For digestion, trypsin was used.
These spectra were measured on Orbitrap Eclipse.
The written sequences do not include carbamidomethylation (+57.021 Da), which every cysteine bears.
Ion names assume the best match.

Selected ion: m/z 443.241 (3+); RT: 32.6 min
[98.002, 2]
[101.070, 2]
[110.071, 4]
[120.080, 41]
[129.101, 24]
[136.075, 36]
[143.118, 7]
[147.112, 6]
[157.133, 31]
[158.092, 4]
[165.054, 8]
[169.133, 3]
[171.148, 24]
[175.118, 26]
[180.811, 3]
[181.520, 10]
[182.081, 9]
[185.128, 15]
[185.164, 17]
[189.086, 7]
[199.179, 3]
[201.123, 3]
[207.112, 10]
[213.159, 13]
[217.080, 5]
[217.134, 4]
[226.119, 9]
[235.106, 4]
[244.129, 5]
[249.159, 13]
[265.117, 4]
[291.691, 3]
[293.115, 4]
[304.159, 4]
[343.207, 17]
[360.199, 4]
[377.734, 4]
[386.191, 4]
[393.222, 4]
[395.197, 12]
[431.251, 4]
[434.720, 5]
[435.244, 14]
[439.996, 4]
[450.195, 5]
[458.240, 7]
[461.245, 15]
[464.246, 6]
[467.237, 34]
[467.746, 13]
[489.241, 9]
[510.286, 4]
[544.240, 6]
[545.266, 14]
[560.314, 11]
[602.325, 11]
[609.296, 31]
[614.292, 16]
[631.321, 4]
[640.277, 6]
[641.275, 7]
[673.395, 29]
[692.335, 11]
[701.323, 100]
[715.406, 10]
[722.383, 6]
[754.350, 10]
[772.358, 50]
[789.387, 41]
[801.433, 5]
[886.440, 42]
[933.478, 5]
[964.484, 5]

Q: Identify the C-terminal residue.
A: R, arginine.

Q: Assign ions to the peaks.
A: 175.118 is y1 | 343.207 is y3 | 458.240 is y4 | 545.266 is y5 | 692.335 is y6 | 789.387 is y7 | 395.197 is y7(2+) | 886.440 is y8 | 158.092 is y1-17 | 772.358 is y7-17 | 386.191 is y7-18(2+) | 434.720 is y8-18(2+) | 171.148 is a2 | 544.240 is int. PPFSD | 120.080 is immonium F

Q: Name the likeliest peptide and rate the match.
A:
- VVDKPPFSDAPR [99%]

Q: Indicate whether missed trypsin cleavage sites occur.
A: No missed sites.

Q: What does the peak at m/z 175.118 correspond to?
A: Ion: y1. m/z: 175.118. Corresponds to the last residue (R), charge 1+.

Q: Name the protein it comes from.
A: Elongation factor 2 family protein (TGME49_286080, S8GGS4), residues 393 to 404.

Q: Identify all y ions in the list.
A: y1, y3, y4, y5, y6, y7 and y8.